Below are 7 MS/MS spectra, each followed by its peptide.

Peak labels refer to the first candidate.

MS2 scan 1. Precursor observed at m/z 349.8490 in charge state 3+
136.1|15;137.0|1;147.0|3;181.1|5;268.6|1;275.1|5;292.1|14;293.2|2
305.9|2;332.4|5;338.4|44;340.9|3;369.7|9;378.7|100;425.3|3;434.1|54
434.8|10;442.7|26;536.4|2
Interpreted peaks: 536.4 y_4, 378.7 y_6²⁺ +GY, 442.7 y_7²⁺ +Q, 292.1 b_2 +YQ, 369.7 y_6-H2O²⁺, 275.1 b_2-NH3, 136.1 immonium Y
Leading candidate: YQGYTNK[+8.0142]R[+10.0083]
Confidence: near certain
Mods: a heavy SILAC label on K7 and a heavy SILAC label on R8; Error: -1.2 ppm; Backbone bonds with an ion: 3 of 7

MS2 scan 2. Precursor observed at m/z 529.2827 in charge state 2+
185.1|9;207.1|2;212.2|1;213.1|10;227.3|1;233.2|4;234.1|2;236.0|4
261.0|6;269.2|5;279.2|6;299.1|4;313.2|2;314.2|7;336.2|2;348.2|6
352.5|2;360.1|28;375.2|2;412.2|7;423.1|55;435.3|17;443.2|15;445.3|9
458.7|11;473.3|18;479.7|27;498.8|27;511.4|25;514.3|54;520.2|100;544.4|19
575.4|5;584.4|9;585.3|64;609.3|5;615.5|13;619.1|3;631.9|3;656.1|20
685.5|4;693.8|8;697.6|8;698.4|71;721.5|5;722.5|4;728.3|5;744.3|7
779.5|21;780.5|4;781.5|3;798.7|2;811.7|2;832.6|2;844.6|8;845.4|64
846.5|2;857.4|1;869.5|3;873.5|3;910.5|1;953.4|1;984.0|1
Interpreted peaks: 314.2 y_2 +ER[+10.0083], 443.2 y_3 +E, 514.3 y_4 +A, 585.3 y_5 +A, 698.4 y_6 +I, 845.4 y_7 +M[+15.9949], 423.1 y_7²⁺, 479.7 y_8²⁺ +L, 213.1 b_2 +VL, 360.1 b_3 +M[+15.9949], 473.3 b_4 +I, 544.4 b_5 +A, 615.5 b_6 +A, 744.3 b_7 +E, 873.5 b_8 +E, 445.3 a_4, 185.1 y_1 or a_2, 520.2 parent-H2O²⁺, 846.5 y_7 isotope
Leading candidate: VLM[+15.9949]IAAEER[+10.0083]
Confidence: near certain
Mods: oxidation on M3 and a heavy SILAC label on R9; Error: -0.4 ppm; Backbone bonds with an ion: 8 of 8

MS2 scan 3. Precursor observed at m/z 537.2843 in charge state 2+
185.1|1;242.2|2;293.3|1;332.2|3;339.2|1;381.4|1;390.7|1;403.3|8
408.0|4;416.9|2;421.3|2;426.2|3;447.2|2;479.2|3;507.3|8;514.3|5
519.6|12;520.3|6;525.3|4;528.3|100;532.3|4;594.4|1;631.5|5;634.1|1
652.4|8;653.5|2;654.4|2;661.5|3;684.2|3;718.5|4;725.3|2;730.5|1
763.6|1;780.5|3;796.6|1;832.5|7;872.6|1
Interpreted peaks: 185.1 y_1 +R[+10.0083], 332.2 y_2 +F, 403.3 y_3 +A, 532.3 y_4 +E, 631.5 y_5 +V, 718.5 y_6 +S, 832.5 y_7 +N, 514.3 y_4-H2O, 426.2 b_4-NH3, 525.3 b_5-NH3, 528.3 parent-H2O²⁺
Leading candidate: QLNSVEAFR[+10.0083]
Confidence: near certain
Mods: a heavy SILAC label on R9; Error: -0.0 ppm; Backbone bonds with an ion: 7 of 8

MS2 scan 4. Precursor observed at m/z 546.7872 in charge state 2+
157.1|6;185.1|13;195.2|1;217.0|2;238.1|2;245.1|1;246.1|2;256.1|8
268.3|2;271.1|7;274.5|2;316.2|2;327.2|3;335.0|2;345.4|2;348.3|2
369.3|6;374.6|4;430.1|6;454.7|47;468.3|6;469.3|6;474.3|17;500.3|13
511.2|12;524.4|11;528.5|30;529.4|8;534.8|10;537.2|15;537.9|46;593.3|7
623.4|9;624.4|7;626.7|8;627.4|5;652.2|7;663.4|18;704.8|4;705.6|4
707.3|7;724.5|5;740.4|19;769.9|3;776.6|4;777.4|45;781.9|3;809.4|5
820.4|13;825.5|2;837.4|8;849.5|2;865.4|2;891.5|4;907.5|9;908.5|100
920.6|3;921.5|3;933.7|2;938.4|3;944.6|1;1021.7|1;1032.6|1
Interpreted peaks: 256.1 y_2 +TK[+8.0142], 369.3 y_3 +I, 500.3 y_4 +M, 663.4 y_5 +Y, 777.4 y_6 +N, 908.5 y_7 +M, 454.7 y_7²⁺, 511.2 y_8²⁺ +L, 185.1 b_2 +AL, 316.2 b_3 +M, 430.1 b_4 +N, 593.3 b_5 +Y, 724.5 b_6 +M, 837.4 b_7 +I, 938.4 b_8 +T, 891.5 y_7-NH3, 707.3 b_6-NH3, 820.4 b_7-NH3, 920.6 b_8-H2O, 921.5 b_8-NH3, 157.1 a_2, 809.4 a_7, 537.9 parent-H2O²⁺
Leading candidate: ALMNYMITK[+8.0142]
Confidence: near certain
Mods: a heavy SILAC label on K9; Error: -0.0 ppm; Backbone bonds with an ion: 8 of 8

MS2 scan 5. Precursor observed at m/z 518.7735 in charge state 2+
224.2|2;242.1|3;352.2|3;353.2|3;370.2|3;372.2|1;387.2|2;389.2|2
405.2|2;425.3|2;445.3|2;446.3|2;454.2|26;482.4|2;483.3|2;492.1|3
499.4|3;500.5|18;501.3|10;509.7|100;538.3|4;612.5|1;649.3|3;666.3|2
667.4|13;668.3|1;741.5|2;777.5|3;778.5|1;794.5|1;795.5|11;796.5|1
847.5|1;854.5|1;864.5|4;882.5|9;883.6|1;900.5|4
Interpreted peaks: 242.1 y_2 +SK[+8.0142], 370.2 y_3 +Q, 499.4 y_4 +E, 741.5 y_6 +EI, 454.2 y_7²⁺ +R[+10.0083], 425.3 b_3 +ER[+10.0083]E, 538.3 b_4 +I, 667.4 b_5 +E, 795.5 b_6 +Q, 882.5 b_7 +S, 352.2 y_3-H2O, 482.4 y_4-NH3, 445.3 y_7-H2O²⁺, 649.3 b_5-H2O, 777.5 b_6-H2O, 864.5 b_7-H2O, 509.7 parent-H2O²⁺, 668.3 b_5 isotope, 778.5 b_6-H2O isotope, 796.5 b_6 isotope, 883.6 b_7 isotope
Leading candidate: ER[+10.0083]EIEQSK[+8.0142]
Confidence: near certain
Mods: a heavy SILAC label on R2 and a heavy SILAC label on K8; Error: +0.9 ppm; Backbone bonds with an ion: 7 of 7

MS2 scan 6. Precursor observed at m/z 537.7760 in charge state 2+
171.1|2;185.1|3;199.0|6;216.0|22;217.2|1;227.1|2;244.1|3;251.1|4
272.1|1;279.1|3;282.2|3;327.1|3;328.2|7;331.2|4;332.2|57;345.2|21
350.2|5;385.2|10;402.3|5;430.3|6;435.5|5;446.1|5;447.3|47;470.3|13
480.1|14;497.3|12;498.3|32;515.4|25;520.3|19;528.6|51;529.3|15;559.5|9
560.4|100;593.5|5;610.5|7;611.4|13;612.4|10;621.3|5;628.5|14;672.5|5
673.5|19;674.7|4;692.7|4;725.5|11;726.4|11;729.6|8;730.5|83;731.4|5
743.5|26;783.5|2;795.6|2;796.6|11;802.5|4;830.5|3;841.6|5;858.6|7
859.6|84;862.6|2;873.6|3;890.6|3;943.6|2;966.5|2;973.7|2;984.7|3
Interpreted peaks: 185.1 y_1 +R[+10.0083], 332.2 y_2 +F, 447.3 y_3 +D, 560.4 y_4 +L, 673.5 y_5 +L, 730.5 y_6 +G, 859.6 y_7 +E, 216.0 b_2 +TN, 345.2 b_3 +E, 402.3 b_4 +G, 515.4 b_5 +L, 628.5 b_6 +L, 743.5 b_7 +D, 890.6 b_8 +F, 841.6 y_7-H2O, 199.0 b_2-NH3, 327.1 b_3-H2O, 328.2 b_3-NH3, 385.2 b_4-NH3, 497.3 b_5-H2O, 498.3 b_5-NH3, 610.5 b_6-H2O, 611.4 b_6-NH3, 725.5 b_7-H2O, 726.4 b_7-NH3, 873.6 b_8-NH3, 528.6 parent-H2O²⁺, 674.7 y_5 isotope, 731.4 y_6 isotope
Leading candidate: TNEGLLDFR[+10.0083]
Confidence: near certain
Mods: a heavy SILAC label on R9; Error: -0.6 ppm; Backbone bonds with an ion: 7 of 8

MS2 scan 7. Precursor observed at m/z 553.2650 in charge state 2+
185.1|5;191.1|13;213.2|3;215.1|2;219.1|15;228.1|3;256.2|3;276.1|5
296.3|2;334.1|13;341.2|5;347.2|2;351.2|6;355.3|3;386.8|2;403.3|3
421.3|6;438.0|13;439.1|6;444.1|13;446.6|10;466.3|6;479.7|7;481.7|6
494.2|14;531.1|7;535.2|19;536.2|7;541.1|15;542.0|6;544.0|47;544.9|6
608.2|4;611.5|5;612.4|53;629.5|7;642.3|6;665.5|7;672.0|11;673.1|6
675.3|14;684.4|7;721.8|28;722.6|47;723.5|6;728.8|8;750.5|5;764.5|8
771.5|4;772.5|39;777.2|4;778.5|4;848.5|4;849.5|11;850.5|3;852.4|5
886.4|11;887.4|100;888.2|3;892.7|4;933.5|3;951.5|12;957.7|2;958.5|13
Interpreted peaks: 612.4 y_5, 772.5 y_6 +C[+57.0215], 386.8 y_6²⁺, 887.4 y_7 +D, 958.5 y_8 +A, 219.1 b_2 +FA, 334.1 b_3 +D, 494.2 b_4 +C[+57.0215], 852.4 b_7 +PNF, 951.5 b_8 +V, 933.5 b_8-H2O, 191.1 a_2, 544.0 parent-H2O²⁺, 888.2 y_7 isotope
Leading candidate: FADC[+57.0215]PNFVK[+8.0142]
Confidence: near certain
Mods: carbamidomethylation on C4 and a heavy SILAC label on K9; Error: +0.1 ppm; Backbone bonds with an ion: 6 of 8

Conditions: Material from Staphylococcus aureus subsp. aureus str. Newman was analysed. Digestion protease: trypsin. Fragment m/z values are accurate only to about 0.5.